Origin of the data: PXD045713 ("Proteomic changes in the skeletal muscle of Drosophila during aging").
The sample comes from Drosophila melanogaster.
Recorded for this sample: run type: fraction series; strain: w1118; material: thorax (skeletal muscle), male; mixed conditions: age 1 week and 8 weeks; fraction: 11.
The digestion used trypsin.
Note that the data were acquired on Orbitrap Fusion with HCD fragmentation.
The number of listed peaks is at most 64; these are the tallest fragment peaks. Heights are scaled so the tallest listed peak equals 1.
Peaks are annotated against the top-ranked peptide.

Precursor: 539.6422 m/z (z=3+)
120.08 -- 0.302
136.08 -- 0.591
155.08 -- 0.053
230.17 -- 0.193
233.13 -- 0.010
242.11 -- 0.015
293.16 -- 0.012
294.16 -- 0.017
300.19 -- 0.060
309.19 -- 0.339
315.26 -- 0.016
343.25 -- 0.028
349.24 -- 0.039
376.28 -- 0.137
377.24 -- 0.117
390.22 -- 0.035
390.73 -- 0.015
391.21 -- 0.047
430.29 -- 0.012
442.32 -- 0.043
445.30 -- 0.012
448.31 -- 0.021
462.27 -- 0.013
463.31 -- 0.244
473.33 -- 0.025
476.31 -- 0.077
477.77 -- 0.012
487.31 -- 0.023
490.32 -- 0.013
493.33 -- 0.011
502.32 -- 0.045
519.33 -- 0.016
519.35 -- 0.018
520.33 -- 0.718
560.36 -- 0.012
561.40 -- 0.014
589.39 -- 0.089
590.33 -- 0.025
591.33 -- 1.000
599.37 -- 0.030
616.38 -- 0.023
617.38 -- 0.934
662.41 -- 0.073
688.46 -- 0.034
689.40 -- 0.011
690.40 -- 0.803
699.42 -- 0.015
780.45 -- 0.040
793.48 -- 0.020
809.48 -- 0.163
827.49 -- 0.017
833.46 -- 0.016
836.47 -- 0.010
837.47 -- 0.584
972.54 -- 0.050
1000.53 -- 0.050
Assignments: 376.28 is y1, 463.31 is y2, 520.33 is y3, 617.38 is y4, 309.19 is y4^2, 780.45 is y5, 390.73 is y5^2, 377.24 is b1, 476.31 is b2, 591.33 is b3, 690.40 is b4, 837.47 is b5, 1000.53 is b6, 445.30 is y2-18, 502.32 is y3-18, 599.37 is y4-18, 300.19 is y4-18^2, 349.24 is a1, 448.31 is a2, 662.41 is a4, 809.48 is a5, 972.54 is a6, 155.08 is int PG, 242.11 is int PGS, 120.08 is Imm-F, 136.08 is Imm-Y, 230.17 is intact tag
Candidate: (tmt)-FVDVFYPGSK(tmt)
Confidence: firm
Elemental formula: C73[13C]8H119N13[15N]2O19
Monoisotopic mass: 1615.9016 Da
Error: +2.0 ppm
Bonds covered: 9 of 9
Precursor neutral mass: 1615.905 Da
Residues whose order the peaks leave open: none